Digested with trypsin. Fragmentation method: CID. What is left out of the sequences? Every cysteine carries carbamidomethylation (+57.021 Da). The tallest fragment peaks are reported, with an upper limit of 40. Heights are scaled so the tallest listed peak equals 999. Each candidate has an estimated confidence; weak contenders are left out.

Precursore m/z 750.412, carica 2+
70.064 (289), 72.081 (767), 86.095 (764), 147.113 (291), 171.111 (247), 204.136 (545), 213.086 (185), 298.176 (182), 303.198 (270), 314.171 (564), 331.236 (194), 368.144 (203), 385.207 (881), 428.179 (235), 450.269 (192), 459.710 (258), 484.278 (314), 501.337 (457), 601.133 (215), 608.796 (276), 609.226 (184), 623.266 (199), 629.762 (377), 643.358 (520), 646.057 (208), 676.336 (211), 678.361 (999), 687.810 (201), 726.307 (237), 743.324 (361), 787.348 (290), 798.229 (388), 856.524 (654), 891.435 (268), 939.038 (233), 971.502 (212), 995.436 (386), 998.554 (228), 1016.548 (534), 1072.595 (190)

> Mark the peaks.
y1 +K at 147.113; y3 +AI at 331.236; y5 +AV at 501.337; y10 at 1016.548; y13²⁺ +VAV at 643.358; b3 +VDV at 314.171; b4 +A at 385.207; b5 +V at 484.278; imm(V) at 72.081; imm(L/I) at 86.095

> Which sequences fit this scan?
VDVAVNCAGIAVAIK, probability 98%

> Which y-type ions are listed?
y1, y3, y5, y10 and y13.